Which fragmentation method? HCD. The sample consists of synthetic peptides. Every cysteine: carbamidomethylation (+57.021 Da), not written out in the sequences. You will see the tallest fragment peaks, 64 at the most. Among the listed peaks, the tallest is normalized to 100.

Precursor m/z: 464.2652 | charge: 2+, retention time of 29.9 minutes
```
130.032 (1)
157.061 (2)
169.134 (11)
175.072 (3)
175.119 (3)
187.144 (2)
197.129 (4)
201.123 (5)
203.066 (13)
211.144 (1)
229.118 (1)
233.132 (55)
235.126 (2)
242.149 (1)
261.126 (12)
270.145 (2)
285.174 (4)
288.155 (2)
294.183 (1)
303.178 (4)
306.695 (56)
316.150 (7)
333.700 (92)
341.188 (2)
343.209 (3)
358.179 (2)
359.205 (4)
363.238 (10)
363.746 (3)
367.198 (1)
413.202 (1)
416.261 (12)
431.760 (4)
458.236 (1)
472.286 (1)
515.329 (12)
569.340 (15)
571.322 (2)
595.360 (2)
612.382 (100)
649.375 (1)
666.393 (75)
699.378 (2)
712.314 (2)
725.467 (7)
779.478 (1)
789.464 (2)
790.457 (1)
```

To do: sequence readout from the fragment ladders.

The precursor ion at m/z 464.2652 carries charge 2+, so its neutral mass is 926.516 Da.

Stepping through the y ions from the C-terminus, beginning from water plus a proton (19.018):
y1 175.119: +156.101 = R
y2 303.178: +128.059 = Q
y3 416.261: +113.083 = L/I
y4 515.329: +99.068 = V
y5 612.382: +97.053 = P
y6 725.467: +113.085 = L/I
End of the y ladder to MH+: 202.06 = a gap (could be D + S, in either order)

From the N-terminus, the b series, with one proton (1.007) as its origin:
b2 203.066: +202.059 = a gap (could be A + M, or D + S, in either order)
b3 316.150: +113.084 = L/I
b4 413.202: +97.052 = P

What the steps support is <202.059>LPVLQR; they leave the rest open. Mass does not tell L from I, so L stands for either.

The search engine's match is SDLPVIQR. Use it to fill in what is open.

202.059 = SD (calculated 202.059)
Its calculated mass is 926.519 Da, and the precursor gives 926.516.

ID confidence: almost certain, 99%
What each peak is:
169.134: int(PV-CO)
175.072: a2
175.119: y1
197.129: int(PV)
201.123: int(DL-CO)
203.066: b2
211.144: int(LP)
229.118: int(DL)
242.149: int(IQ)
288.155: a3
303.178: y2
306.695: y5^2+
316.150: b3
363.238: y6^2+
413.202: b4
416.261: y3
515.329: y4
595.360: y5-NH3
612.382: y5
725.467: y6